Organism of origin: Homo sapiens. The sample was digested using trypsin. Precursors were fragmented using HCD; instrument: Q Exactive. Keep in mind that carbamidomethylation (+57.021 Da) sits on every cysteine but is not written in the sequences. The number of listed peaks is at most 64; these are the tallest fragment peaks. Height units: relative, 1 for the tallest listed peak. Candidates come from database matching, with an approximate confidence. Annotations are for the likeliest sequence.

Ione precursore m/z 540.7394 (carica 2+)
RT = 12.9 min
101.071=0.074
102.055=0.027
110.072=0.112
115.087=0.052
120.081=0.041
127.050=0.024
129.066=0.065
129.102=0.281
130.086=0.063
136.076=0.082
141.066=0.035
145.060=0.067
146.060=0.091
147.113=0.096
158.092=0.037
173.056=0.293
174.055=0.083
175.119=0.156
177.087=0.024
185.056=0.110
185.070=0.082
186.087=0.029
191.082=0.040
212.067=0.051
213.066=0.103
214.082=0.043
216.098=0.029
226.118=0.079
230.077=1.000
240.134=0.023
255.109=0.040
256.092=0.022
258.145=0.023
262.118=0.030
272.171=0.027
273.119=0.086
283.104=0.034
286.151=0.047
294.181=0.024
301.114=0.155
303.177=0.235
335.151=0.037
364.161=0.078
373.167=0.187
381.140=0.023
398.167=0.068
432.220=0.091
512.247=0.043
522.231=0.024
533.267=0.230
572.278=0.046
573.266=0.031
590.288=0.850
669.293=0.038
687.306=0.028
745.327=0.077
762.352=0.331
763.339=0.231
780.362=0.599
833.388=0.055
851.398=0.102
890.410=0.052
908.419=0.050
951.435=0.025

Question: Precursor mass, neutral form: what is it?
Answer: (m/z − 1.00728) × 2 = 1079.464 Da.

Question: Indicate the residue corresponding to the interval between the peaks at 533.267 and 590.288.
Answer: Observed 57.021, residue mass 57.021, matched to glycine (G).

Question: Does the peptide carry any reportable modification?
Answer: Affirmative: oxidation to kynurenine on W5.

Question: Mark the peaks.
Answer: y1+ +R 175.119 | y2+ +Q 303.177 | y3+ +E 432.220 | y4+ +T 533.267 | y5+ +G 590.288 | y6+ +W[Trp->Kynurenin] 780.362 | y7+ +A 851.398 | y8+ +G 908.419 | b2+ +DG 173.056 | b3+ +G 230.077 | b4+ +A 301.114 | y1-NH3+ 158.092 | y2-NH3+ 286.151 | y5-H2O+ 572.278 | y5-NH3+ 573.266 | y6-H2O+ 762.352 | y6-NH3+ 763.339 | y7-H2O+ 833.388 | y8-H2O+ 890.410 | b3-H2O+ 212.067 | b4-H2O+ 283.104 | a2+ 145.060 | a4+ 273.119 | internal-GA 129.066 | internal-GGA 186.087 | internal-AW[Trp->Kynurenin] 262.118 | imm(Q) 101.071 | imm(E) 102.055

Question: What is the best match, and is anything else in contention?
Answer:
* DGGAW[Trp->Kynurenin]GTEQR (strong)

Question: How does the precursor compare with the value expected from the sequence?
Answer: The m/z should be 540.7389 in theory, so the error is +1.0 ppm.

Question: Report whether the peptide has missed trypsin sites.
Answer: None.

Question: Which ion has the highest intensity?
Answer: The m/z 230.077 peak is b3+, meaning the first 3 residues (DGG), charge 1+.